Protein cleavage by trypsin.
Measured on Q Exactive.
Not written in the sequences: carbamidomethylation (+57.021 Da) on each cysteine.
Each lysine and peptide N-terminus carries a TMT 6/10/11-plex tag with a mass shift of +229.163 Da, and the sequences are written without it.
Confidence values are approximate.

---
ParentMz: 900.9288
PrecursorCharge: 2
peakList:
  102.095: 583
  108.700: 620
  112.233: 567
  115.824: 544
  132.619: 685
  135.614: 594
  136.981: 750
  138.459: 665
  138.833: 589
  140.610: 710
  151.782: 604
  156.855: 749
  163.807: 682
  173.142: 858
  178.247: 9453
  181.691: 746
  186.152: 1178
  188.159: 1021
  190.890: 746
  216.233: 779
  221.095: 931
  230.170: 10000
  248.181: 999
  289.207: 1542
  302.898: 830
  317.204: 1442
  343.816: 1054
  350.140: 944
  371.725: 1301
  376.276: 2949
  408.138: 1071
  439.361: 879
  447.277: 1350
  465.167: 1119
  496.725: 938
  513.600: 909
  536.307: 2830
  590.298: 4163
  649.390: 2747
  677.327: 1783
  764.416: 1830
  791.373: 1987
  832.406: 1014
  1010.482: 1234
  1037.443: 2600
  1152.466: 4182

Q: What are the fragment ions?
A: y1 +K (376.276) | y2 +C (536.307) | y3 +I (649.390) | y4 +D (764.416) | y6 +MD (1010.482) | b1 +S (317.204) | b4 +SAD (590.298) | b5 +S (677.327) | b6 +N (791.373) | b8 +MD (1037.443) | b9 +D (1152.466) | a1 (289.207) | a3 (447.277) | whole tag (230.170)

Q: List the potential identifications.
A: SSADSNMDDICK
Certainty: 0.99

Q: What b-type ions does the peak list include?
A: b1, b4, b5, b6, b8 and b9.

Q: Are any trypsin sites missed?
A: No, none.